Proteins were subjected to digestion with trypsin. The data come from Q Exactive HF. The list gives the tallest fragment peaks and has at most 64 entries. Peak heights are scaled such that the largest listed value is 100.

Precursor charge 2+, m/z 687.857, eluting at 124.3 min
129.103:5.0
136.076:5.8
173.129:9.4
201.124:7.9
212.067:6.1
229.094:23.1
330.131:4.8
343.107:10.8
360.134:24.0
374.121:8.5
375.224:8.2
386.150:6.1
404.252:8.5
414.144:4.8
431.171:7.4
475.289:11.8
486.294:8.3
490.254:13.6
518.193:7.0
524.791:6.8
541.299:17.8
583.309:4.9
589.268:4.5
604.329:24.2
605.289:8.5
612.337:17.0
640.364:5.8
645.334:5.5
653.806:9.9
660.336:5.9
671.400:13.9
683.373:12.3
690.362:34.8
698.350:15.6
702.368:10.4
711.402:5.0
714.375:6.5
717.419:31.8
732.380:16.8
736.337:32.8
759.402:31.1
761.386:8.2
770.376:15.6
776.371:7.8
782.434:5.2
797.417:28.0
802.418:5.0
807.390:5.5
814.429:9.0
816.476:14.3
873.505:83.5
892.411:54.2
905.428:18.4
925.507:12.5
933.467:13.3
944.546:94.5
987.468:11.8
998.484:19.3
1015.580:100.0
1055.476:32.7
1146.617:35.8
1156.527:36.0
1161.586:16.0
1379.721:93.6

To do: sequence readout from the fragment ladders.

With a charge of 2+, the precursor at m/z 687.857 amounts to 1373.699 Da as a neutral molecule.

y ions read from the C-terminal end; the starting point is water plus a proton (19.018):
y(n) 404.252: +385.234 = a stretch that the mass alone does not identify
y(n) 475.289: +71.037 = A
y(n) 604.329: +129.040 = E
y(n) 717.419: +113.090 = L/I
y(n) 816.476: +99.057 = V
y(n) 873.505: +57.029 = G
y(n) 944.546: +71.041 = A
y(n) 1015.580: +71.034 = A
y(n) 1146.617: +131.037 = M
The whole peptide (MH+) lies 228.09 above the last y ion, matching possibly M + P, or N + N (order not shown)

b ions: N-terminus first, starting mass one proton (1.007):
b2 229.094: +228.087 = possibly M + P, or N + N (order not shown)
b3 360.134: +131.040 = M
b4 431.171: +71.037 = A

So far the sequence reads {228.087}MAAGVLEA{385.234}, with masses in place of the unread parts. Read L as L or I.

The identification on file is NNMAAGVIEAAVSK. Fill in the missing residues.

228.087 Da is NN, whose residues add up to 228.086.
385.234 Da is AVSK, whose residues add up to 385.233.
The whole peptide comes to 1373.697 Da, against 1373.699 measured.

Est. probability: 99%
Assignments: 129.103 -> y(1)-H2O; 212.067 -> b(2)-NH3; 229.094 -> b(2); 343.107 -> b(3)-NH3; 360.134 -> b(3); 404.252 -> y(4); 414.144 -> b(4)-NH3; 431.171 -> b(4); 475.289 -> y(5); 604.329 -> y(6); 717.419 -> y(7); 816.476 -> y(8); 873.505 -> y(9); 944.546 -> y(10); 1015.580 -> y(11); 1146.617 -> y(12)